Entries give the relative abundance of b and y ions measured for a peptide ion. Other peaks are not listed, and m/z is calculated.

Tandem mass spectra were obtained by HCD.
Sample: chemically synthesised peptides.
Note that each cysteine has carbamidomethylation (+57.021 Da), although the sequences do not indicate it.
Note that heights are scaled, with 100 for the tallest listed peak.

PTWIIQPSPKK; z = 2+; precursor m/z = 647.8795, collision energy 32
147.113	11 [y1]
199.108	49 [b2]
275.208	3 [y2]
372.261	36 [y3]
385.187	57 [b3]
459.293	8 [y4]
498.271	37 [b4]
548.829	12 [y9(2+)]
556.345	91 [y5]
599.353	9 [y10(2+)]
611.355	13 [b5]
684.404	16 [y6]
739.414	11 [b6]
797.488	100 [y7]
910.572	72 [y8]
923.499	2 [b8]
1096.651	94 [y9]
1197.699	40 [y10]

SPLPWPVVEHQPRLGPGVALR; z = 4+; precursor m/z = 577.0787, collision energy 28
175.119	3 [y1]
185.092	26 [b2]
298.176	17 [b3]
335.206	1 [y7(2+)]
395.229	2 [b4]
434.258	3 [y12(3+)]
510.295	1 [y14(3+)]
518.325	9 [y10(2+)]
543.318	1 [y15(3+)]
575.669	52 [y16(3+)]
581.308	2 [b5]
582.354	7 [y11(2+)]
612.383	1 [y6]
635.833	2 [b11(2+)]
637.695	19 [y17(3+)]
650.883	9 [y12(2+)]
670.046	62 [y18(3+)]
707.741	20 [y19(3+)]
715.405	10 [y13(2+)]
764.939	11 [y14(2+)]
777.429	2 [b7]
814.473	6 [y15(2+)]
863.000	100 [y16(2+)]
876.498	13 [b8]
956.039	4 [y17(2+)]

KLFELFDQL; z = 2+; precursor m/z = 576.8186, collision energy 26
132.102	44 [y1]
242.186	13 [b2]
260.160	19 [y2]
375.187	14 [y3]
389.255	25 [b3]
389.729	4 [b6(2+)]
447.242	15 [b7(2+)]
511.271	8 [b8(2+)]
518.297	32 [b4]
522.256	16 [y4]
631.381	98 [b5]
635.340	7 [y5]
764.383	6 [y6]
778.450	100 [b6]
893.477	98 [b7]
1021.535	92 [b8]

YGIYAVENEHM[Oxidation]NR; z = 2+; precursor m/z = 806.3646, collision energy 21
175.119	8 [y1]
289.162	15 [y2]
334.176	32 [b3]
436.197	21 [y3]
497.239	15 [b4]
522.730	11 [y8(2+)]
558.249	20 [y9(2+)]
568.277	30 [b5]
573.256	42 [y4]
639.780	100 [y10(2+)]
667.345	31 [b6]
696.322	26 [y11(2+)]
702.299	19 [y5]
724.833	21 [y12(2+)]
796.388	13 [b7]
816.342	51 [y6]
945.384	90 [y7]
1039.473	14 [b9]
1044.453	71 [y8]
1115.490	58 [y9]
1176.532	23 [b10]
1278.553	37 [y10]

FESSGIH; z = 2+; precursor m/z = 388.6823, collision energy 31
156.077	100 [y1]
269.161	8 [y2]
277.118	7 [b2]
326.182	11 [y3]
413.214	7 [y4]
500.246	28 [y5]
629.289	8 [y6]

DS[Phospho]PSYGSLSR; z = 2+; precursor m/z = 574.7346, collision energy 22
175.119	6 [y1]
262.151	10 [y2]
283.033	28 [b2]
375.235	8 [y3]
433.722	100 [y8(2+)]
462.267	8 [y4]
467.117	5 [b4]
519.289	80 [y5]
682.352	35 [y6]
769.384	27 [y7]
866.437	38 [y8]

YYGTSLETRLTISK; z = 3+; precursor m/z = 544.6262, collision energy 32
147.113	13 [y1]
234.145	28 [y2]
327.134	9 [b2]
347.229	6 [y3]
384.155	2 [b3]
409.758	3 [y7(2+)]
448.277	3 [y4]
530.822	6 [y9(2+)]
561.361	1 [y5]
574.338	16 [y10(2+)]
624.862	12 [y11(2+)]
653.372	100 [y12(2+)]
717.462	1 [y6]
734.904	31 [y13(2+)]
818.509	9 [y7]
947.552	12 [y8]
1060.636	4 [y9]
1147.668	6 [y10]